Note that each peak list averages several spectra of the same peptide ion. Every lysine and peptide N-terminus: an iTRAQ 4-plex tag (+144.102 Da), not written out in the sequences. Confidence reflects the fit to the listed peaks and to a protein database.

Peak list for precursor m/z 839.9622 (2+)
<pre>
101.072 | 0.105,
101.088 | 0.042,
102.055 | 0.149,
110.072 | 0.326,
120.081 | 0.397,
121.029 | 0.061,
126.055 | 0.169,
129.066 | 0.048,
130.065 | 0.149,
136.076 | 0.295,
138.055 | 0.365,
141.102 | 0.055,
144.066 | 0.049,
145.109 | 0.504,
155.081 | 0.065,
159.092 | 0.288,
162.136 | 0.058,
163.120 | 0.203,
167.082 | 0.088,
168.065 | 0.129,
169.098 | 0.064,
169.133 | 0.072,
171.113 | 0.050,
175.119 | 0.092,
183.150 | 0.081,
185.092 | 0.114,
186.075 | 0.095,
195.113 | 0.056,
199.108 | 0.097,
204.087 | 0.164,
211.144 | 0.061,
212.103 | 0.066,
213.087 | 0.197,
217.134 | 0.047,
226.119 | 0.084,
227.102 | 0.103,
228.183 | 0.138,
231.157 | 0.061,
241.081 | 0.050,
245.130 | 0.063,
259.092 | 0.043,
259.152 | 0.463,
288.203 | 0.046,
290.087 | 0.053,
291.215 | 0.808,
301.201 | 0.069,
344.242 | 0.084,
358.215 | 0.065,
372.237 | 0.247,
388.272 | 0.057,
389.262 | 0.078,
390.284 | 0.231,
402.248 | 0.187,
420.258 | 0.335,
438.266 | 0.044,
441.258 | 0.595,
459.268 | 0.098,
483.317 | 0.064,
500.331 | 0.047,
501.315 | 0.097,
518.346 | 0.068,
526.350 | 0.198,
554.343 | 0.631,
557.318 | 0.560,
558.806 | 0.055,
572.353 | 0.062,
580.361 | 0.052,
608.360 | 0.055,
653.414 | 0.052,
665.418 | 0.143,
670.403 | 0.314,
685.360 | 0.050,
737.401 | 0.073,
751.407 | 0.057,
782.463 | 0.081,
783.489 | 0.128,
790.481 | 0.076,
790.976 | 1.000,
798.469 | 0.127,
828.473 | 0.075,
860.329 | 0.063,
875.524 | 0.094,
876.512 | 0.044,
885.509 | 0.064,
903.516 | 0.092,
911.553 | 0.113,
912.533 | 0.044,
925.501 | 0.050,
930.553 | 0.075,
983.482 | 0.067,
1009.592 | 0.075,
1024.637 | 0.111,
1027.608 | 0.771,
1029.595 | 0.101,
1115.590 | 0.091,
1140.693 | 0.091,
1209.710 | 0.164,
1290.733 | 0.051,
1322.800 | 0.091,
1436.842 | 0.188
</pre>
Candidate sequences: {"NLS[+79.9663]LPFILHEK": "very high"}
Backbone bonds with an ion: 10 of 10
Protein match: Cationic amino acid transporter 2 (Slc7a2, P18581)
Protein's organism: Mus musculus
Peak annotations: y1 +K (291.22) | y2 +E (420.26) | y3 +H (557.32) | y4 +L (670.40) | y5 +I (783.49) | y6 +F (930.55) | y7 +P (1027.61) | y8 +L (1140.69) | b1 +N (259.15) | b2 +L (372.24) | y2-H2O (402.25) | y7-H2O (1009.59) | y9-H3PO4 (1209.71) | y10-H3PO4 (1322.80) | b3-H3PO4 (441.26) | b4-H3PO4 (554.34) | b6-H3PO4 (798.47) | b7-H3PO4 (911.55) | b8-H3PO4 (1024.64) | b10-H3PO4 (1290.73) | a1 (231.16) | a2 (344.24) | prec-H3PO4++ (790.98) | internal-LP-CO (183.15) | internal-LP (211.14) | internal-PF-CO (217.13) | internal-PF (245.13) | internal-LPF (358.22) | internal-PFILH (608.36) | internal-PFILHE (737.40) | immonium E (102.06) | immonium H (110.07) | immonium F (120.08) | cleaved tag (145.11)

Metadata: Source species: Mus musculus. For these spectra the fragmentation method was HCD.